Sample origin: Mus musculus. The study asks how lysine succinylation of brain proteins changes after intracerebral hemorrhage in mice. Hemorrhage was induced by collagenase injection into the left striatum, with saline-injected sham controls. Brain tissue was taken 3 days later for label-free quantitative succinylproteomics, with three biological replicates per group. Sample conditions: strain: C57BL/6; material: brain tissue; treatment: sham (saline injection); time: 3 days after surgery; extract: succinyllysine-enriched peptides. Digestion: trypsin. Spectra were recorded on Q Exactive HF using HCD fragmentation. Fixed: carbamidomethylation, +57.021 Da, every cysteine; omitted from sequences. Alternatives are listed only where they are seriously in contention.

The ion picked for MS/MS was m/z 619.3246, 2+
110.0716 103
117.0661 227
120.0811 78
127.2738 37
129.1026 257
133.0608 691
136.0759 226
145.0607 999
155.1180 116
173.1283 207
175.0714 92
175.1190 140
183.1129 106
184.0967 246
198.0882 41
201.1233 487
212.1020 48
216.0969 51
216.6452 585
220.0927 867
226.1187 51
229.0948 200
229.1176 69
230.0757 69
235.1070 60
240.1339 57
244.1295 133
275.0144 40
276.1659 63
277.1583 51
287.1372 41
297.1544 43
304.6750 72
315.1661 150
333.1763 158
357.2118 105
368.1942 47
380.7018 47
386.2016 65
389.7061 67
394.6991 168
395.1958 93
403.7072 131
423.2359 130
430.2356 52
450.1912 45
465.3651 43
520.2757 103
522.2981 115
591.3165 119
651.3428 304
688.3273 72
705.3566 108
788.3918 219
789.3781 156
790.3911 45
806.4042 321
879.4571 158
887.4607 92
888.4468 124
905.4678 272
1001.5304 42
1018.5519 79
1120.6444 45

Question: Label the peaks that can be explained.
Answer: y2 +GG (133.06); y3 +S (220.09); y4 +L (333.18); b2 +KD (244.13); b3 +L (357.21); b4 +Y (520.28); b5 +A (591.32); b6 +N (705.36); b7 +T (806.40); b7++ (403.71); b8 +V (905.47); b9 +L (1018.55); y4-H2O (315.17); b2-H2O (226.12); b6-NH3 (688.33); b7-H2O (788.39); b7-NH3 (789.38); b7-H2O++ (394.70); b7-NH3++ (395.20); b8-H2O (887.46); b8-NH3 (888.45); b9-NH3 (1001.53); int(SG-CO) (117.07); int(SG) (145.06); int(TV-CO) (173.13); int(TV-H2O) (183.11); int(NT-H2O) (198.09); int(TV) (201.12); int(NT) (216.10); int(DL) (229.12); int(YA) (235.11); int(ANT) (287.14); int(ANTV) (386.20); Y immonium (136.08)

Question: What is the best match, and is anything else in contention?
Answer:
1. KDLYANTVLSGG 99%

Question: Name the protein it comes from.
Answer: Actin, cytoplasmic 2 (Actg1, P63260), residues 291 to 302; number of other genes with the same peptide: 1.

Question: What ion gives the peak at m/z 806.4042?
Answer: The peak at m/z 806.4042 comes from b7, that is, the first 7 residues (KDLYANT), charge 1+.